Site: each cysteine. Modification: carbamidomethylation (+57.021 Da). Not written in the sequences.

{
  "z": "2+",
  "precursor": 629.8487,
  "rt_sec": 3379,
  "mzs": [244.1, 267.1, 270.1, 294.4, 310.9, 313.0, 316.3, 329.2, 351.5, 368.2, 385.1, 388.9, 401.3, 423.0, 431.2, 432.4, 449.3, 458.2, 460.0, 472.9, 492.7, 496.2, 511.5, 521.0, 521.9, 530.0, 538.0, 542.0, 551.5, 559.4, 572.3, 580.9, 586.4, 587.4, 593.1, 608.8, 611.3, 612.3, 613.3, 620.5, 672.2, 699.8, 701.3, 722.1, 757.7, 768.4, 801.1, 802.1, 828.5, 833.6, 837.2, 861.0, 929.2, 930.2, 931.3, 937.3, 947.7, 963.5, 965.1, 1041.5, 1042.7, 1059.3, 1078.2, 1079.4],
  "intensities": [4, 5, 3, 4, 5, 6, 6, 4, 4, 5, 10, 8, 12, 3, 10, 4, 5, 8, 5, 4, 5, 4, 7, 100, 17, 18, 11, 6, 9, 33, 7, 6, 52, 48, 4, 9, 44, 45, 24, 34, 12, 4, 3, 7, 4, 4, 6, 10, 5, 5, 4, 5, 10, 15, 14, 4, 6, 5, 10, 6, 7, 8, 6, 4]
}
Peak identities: 431.2: y(3), 559.4: y(4), 672.2: y(5), 401.3: y(6)²⁺, 930.2: y(7), 530.0: y(8)²⁺, 586.4: y(9)²⁺, 329.2: b(3), 458.2: b(4), 620.5: parent-H2O²⁺
Top candidate: SIQEELQHLR[Label:13C(6)]
Certainty: almost certain, 99%
PTMs: a heavy SILAC label on R10; Formula: C47[13C]6H89N17O18; Monoisotopic mass: 1257.6773 Da; Share of listed intensity explained: 26%; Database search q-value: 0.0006; Organism: Mus musculus; Order taken from the database: H8-R10

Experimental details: Species: Mus musculus. Protease used: trypsin. The spectra were recorded on LTQ Orbitrap. Expect fragment mass errors of up to 0.5 m/z.